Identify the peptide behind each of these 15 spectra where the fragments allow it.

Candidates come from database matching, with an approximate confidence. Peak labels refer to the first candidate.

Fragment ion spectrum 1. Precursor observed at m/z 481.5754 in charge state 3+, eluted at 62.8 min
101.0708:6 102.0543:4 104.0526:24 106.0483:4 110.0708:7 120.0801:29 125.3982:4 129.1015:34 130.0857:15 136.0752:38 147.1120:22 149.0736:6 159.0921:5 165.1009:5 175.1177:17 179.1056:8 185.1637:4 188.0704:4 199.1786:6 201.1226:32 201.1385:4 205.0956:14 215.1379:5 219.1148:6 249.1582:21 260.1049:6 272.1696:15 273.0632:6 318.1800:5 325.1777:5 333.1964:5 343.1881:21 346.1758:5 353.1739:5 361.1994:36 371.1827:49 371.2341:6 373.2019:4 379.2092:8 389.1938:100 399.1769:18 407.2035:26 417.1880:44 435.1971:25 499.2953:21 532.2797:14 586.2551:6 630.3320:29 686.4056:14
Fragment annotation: no ion series assigned
Putative peptide: no peptide assigned

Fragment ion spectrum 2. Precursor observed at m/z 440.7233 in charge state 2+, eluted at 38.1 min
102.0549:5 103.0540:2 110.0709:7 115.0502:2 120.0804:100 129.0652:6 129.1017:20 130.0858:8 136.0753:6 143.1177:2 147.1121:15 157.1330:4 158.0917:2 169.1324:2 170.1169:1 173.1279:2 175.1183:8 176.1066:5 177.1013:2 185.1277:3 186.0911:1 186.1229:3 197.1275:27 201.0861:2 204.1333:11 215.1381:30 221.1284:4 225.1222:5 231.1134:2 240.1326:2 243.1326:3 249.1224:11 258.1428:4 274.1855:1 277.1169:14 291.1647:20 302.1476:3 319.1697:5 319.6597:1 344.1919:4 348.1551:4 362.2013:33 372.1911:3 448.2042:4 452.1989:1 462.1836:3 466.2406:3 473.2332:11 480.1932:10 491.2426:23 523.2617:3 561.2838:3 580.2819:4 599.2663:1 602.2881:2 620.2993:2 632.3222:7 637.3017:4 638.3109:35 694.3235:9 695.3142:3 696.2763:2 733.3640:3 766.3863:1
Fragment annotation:
120.0804	immonium F
129.1017	y1-H2O
147.1121	y1
249.1224	b2
130.0858	y1-NH3
632.3222	y6
102.0549	immonium E
221.1284	a2
448.2042	y4
258.1428	y2-H2O
733.3640	y7
561.2838	y5
302.1476	b3-H2O
231.1134	b2-H2O
Putative peptide: FTALGDEK (prob. 90%)

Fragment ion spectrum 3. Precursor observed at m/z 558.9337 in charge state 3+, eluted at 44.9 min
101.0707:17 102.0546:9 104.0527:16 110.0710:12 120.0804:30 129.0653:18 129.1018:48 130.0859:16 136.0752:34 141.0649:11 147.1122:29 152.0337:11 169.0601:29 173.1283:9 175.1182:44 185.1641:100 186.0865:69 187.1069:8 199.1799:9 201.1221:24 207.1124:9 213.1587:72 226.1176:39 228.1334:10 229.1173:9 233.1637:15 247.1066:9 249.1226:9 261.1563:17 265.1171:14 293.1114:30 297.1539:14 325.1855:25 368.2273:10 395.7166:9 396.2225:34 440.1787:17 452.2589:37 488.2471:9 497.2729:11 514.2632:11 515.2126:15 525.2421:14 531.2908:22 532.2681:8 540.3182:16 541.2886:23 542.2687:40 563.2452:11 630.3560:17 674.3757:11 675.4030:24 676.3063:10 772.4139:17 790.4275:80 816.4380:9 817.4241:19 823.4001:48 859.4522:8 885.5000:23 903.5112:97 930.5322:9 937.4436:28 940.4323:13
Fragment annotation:
186.0865	b2
823.4001	y7
129.1018	y1-H2O
136.0752	immonium Y
120.0804	immonium F
169.0601	b2-NH3
147.1122	y1
937.4436	y8
325.1855	internal-INP
261.1563	y2
101.0707	immonium Q
440.1787	internal-YEF
130.0859	y1-NH3
110.0710	immonium H
102.0546	immonium E
Putative peptide: GQYEFINPNDHVNK (prob. 90%)

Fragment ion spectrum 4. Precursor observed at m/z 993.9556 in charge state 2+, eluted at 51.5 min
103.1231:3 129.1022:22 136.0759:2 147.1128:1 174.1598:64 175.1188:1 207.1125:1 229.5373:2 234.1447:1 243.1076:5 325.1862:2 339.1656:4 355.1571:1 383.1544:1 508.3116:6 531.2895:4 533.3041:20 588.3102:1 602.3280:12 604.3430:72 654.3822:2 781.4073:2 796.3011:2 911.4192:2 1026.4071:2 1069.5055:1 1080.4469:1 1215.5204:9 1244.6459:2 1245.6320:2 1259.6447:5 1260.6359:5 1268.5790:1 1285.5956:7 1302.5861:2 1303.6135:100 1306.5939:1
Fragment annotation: no ion series assigned
Putative peptide: unidentified

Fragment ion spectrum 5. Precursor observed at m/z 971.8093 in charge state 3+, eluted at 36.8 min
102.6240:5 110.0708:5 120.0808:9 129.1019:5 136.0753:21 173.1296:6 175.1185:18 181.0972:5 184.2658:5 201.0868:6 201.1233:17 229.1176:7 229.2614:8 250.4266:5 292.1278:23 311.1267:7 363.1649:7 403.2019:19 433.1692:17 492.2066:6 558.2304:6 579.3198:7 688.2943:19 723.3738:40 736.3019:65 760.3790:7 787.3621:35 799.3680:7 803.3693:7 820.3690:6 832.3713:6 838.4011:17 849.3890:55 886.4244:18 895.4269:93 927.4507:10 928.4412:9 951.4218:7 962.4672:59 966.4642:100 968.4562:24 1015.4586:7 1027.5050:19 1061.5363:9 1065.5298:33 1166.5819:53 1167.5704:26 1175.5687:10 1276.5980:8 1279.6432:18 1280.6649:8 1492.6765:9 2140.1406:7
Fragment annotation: no ion series assigned
Putative peptide: no peptide assigned

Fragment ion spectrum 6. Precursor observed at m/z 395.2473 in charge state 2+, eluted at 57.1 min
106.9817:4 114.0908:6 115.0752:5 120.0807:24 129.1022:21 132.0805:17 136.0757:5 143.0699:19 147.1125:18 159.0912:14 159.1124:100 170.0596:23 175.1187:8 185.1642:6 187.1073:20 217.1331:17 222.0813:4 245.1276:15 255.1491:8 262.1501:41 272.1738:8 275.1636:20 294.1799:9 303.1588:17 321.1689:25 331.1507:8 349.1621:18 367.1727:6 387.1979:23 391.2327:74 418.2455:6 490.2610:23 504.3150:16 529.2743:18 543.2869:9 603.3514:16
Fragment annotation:
159.1124	a2
391.2327	y3
120.0807	immonium F
129.1022	y1-H2O
187.1073	b2
147.1125	y1
504.3150	y4
294.1799	y2
Putative peptide: SVVLPFK (prob. 85%)

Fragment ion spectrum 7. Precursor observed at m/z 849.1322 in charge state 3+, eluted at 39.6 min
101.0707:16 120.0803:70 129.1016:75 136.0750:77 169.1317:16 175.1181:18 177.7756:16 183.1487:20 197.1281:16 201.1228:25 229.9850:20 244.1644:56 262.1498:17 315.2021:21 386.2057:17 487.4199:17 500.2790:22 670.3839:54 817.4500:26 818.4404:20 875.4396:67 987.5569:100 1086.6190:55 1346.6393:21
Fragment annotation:
987.5569	y10
129.1016	a2
120.0803	immonium F
244.1644	y2
1086.6190	y11
670.3839	y7
817.4500	y8
500.2790	y5
1346.6393	b14
315.2021	y3
386.2057	b5
101.0707	immonium Q
Putative peptide: GVSAAVAM(+15.99)ADKLDTIVGIFGIGQAPK (prob. 90%)

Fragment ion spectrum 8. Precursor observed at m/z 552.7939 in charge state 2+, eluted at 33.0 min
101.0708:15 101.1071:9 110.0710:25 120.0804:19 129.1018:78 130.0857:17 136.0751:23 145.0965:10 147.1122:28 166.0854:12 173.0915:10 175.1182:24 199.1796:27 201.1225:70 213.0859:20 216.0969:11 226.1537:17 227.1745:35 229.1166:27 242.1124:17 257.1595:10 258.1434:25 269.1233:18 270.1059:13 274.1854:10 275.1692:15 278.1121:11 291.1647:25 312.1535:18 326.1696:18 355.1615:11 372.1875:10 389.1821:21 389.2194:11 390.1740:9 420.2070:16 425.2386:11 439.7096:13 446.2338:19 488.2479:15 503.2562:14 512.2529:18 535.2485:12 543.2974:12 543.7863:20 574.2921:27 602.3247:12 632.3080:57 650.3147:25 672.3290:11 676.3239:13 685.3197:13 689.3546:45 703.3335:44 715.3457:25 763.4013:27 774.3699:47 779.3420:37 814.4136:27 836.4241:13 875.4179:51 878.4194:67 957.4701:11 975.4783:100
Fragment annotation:
975.4783	y9
129.1018	y1-H2O
878.4194	y8
632.3080	y6-H2O
147.1122	y1
763.4013	y7
650.3147	y6
291.1647	y3
326.1696	internal-PDI
130.0857	y1-NH3
226.1537	b2
420.2070	y4
685.3197	internal-PDIVME
425.2386	internal-PDIV
957.4701	b9
101.1071	a1
Putative peptide: KPDIVMEGSK with an M+1 precursor (prob. 90%)

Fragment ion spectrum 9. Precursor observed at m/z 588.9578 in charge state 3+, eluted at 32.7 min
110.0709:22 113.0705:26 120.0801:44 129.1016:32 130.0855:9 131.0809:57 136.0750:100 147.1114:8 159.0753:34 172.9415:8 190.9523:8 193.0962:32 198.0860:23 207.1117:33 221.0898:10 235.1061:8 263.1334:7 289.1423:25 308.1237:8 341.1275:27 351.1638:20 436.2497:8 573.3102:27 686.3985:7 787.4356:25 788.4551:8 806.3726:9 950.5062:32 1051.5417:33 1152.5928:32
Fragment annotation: no ion series assigned
Putative peptide: no confident match

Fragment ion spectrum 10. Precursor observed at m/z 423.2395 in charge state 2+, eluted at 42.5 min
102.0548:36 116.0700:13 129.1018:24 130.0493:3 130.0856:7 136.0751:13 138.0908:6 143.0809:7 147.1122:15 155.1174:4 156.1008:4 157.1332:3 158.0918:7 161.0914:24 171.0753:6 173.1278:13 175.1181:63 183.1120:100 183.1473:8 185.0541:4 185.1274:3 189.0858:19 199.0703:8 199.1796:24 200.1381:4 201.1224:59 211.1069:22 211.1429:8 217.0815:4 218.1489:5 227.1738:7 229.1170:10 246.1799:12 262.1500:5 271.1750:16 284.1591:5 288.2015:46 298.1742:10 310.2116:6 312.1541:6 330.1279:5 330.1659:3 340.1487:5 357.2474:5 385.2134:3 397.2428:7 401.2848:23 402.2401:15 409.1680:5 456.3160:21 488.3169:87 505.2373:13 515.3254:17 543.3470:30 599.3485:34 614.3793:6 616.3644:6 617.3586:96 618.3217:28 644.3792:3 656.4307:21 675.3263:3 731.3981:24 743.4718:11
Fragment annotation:
617.3586	y5
488.3169	y4
175.1181	y1
201.1224	a2
288.2015	y2
102.0548	a1
599.3485	y5-H2O
199.1796	internal-II-CO
401.2848	y3
211.1069	b2-H2O
189.0858	internal-ES-CO
271.1750	y2-NH3
229.1170	b2
199.0703	internal-ES-H2O
227.1738	internal-II
158.0918	y1-NH3
340.1487	b3-H2O
217.0815	internal-ES
330.1659	a3
Putative peptide: EVESIIR (prob. 90%)

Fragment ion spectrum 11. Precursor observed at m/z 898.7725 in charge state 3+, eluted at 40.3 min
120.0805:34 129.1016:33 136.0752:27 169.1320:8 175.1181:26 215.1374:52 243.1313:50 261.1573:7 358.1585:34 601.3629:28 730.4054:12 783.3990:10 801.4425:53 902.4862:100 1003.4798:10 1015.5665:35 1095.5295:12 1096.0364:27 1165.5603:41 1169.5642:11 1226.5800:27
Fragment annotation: no ion series assigned
Putative peptide: unassigned

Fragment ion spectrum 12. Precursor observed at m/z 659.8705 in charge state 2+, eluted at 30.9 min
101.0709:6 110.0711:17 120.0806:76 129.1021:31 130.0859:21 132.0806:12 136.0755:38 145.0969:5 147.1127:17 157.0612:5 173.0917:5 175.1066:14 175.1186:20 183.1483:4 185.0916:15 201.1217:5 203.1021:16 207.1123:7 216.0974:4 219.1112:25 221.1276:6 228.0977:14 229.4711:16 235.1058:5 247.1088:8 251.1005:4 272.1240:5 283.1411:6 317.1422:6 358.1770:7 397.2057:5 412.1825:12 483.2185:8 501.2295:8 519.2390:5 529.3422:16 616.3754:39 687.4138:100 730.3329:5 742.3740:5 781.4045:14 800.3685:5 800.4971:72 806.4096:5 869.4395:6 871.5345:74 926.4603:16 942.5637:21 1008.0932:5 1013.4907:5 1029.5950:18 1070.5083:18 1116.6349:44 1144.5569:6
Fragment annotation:
687.4138	y7
871.5345	y9
800.4971	y8
1116.6349	y12
616.3754	y6
942.5637	y10
175.1186	y1
1029.5950	y11
529.3422	y5
203.1021	b2
185.0916	b2-H2O
175.1066	a2
501.2295	b6-H2O
317.1422	internal-SSAA
519.2390	b6
272.1240	b3-H2O
216.0974	internal-ASG
Putative peptide: TTSSAAIASGLALR (prob. 99%)

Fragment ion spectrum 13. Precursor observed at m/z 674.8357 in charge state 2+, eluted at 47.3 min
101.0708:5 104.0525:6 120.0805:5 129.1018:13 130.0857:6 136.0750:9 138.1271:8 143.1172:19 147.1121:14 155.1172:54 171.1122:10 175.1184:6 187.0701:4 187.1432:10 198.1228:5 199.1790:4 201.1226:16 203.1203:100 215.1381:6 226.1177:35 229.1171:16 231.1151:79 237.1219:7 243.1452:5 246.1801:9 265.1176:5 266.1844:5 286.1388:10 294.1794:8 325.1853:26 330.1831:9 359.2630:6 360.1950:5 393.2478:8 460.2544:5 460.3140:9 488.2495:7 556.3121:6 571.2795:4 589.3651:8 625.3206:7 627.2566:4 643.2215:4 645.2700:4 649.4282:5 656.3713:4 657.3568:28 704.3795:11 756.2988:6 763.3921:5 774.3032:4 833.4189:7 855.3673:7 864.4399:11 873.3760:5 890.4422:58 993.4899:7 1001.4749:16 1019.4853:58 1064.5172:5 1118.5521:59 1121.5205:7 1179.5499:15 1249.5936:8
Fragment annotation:
203.1203	a2
231.1151	b2
1118.5521	y10
890.4422	y8
1019.4853	y9
1001.4749	y9-H2O
201.1226	internal-VE-CO
229.1171	internal-VE
147.1121	y1
129.1018	y1-H2O
704.3795	y6
286.1388	internal-VEG
187.1432	internal-TL-CO
330.1831	b3
460.3140	y4
246.1801	y2
1249.5936	y11
833.4189	y7
130.0857	y1-NH3
215.1381	internal-TL
104.0525	immonium M
359.2630	y3
187.0701	internal-EG
Putative peptide: VMVEGEDETLVK (prob. 99%)

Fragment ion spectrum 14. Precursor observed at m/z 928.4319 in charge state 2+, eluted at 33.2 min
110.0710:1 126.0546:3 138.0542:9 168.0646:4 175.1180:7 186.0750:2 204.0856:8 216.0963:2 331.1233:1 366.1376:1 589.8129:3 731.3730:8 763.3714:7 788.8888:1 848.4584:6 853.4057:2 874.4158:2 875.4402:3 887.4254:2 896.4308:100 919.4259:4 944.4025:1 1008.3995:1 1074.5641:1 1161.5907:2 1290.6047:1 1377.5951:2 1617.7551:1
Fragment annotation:
896.4308	prec-CH4SO²⁺
731.3730	y13-CH4SO²⁺
175.1180	y1
763.3714	y13²⁺
848.4584	y7
919.4259	prec-H2O²⁺
589.8129	y10²⁺
1161.5907	y10-NH3
216.0963	b2
1008.3995	b9
331.1233	b3
944.4025	b9-CH4SO
1074.5641	y9-NH3
Putative peptide: SQDAM(+15.99)ESSRPYAQTIR (prob. 90%)

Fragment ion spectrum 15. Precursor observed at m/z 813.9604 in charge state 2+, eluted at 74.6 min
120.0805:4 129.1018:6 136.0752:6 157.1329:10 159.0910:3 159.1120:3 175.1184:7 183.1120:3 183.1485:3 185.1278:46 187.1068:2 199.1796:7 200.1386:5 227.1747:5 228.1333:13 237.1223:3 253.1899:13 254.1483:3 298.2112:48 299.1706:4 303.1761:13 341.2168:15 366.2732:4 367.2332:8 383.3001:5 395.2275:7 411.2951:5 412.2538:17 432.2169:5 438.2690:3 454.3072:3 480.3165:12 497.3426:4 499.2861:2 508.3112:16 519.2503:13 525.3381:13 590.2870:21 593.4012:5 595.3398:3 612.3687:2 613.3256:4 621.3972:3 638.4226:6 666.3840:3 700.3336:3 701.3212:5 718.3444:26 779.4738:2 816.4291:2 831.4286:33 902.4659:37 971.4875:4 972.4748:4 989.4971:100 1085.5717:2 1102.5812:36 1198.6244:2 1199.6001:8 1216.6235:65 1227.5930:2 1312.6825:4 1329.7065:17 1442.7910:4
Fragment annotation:
989.4971	y9
1216.6235	y11
298.2112	b3
185.1278	b2
902.4659	y8
1102.5812	y10
831.4286	y7
718.3444	y6
590.2870	y5
1329.7065	y12
412.2538	internal-ALLN
508.3112	b5-NH3
341.2168	internal-LLN
519.2503	y4
228.1333	internal-LN
525.3381	b5
303.1761	y2
157.1329	a2
1199.6001	y11-NH3
175.1184	y1
199.1796	internal-LL-CO
638.4226	b6
227.1747	internal-LL
383.3001	a4
701.3212	y6-NH3
200.1386	internal-LN-CO
411.2951	b4
432.2169	y3
972.4748	y9-NH3
497.3426	a5
1442.7910	y13
971.4875	y9-H2O
1312.6825	y12-NH3
621.3972	b6-NH3
700.3336	y6-H2O
Putative peptide: IALLNLSALQASEQR (prob. 99%)

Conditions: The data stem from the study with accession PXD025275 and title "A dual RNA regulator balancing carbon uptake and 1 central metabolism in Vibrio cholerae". Species of origin: Vibrio cholerae O1 biovar El Tor str. N16961. Co-immunoprecipitation proteomics to identify proteins binding the small protein VcdP in Vibrio cholerae. Wild-type cells carrying an empty vector control or a SPA-tagged VcdP over-expression plasmid were pulled down with anti-FLAG antibody, in three replicates each. Experimental condition: material: cell lysate immunoprecipitate; genotype: wild type with SPA-tagged vcdP over-expression plasmid; treatment: anti-FLAG pull-down; medium: LB; time: mid-log phase. Proteins were proteolysed with trypsin. Run on Q Exactive Plus, fragmented with HCD.